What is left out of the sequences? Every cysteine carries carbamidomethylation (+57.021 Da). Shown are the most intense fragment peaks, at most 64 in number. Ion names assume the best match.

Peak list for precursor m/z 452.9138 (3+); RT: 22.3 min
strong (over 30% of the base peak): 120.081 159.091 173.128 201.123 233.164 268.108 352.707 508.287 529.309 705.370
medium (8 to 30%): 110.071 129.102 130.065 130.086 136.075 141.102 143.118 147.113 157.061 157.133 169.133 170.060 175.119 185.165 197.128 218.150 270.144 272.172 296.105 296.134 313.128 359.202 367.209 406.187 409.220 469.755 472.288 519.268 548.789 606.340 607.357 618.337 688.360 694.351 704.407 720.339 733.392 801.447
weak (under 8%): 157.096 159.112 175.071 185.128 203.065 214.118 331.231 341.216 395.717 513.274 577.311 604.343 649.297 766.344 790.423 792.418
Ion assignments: y1 +K at 147.11, y2 +A at 218.15, y3 +I at 331.23, y6 +QND at 688.36, y7 +I at 801.45, y8++ +H at 469.76, y9++ +S at 513.27, y10++ +A at 548.79, y1-H2O at 129.10, y1-NH3 at 130.09, y2-NH3 at 201.12, a2 at 233.16, internal-ASH at 296.13, imm H at 110.07, imm F at 120.08
Ranked matches:
1. FIASHIQNDIAK, 0.99
Molecular formula: C61H97N17O18; Precursor error: -0.1 ppm; Matched intensity: 30%; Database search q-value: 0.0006; Order taken from the database: F1-I2, Q7-D9
Likely also present: SDPVVSFR (2+), giving y1 at 175.12, b2 at 203.07, y3 at 409.22, y4 at 508.29, y5 at 607.36, y6 at 704.41

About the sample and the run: Sample: Arabidopsis thaliana. The digestion used trypsin. Acquired on LTQ with HCD.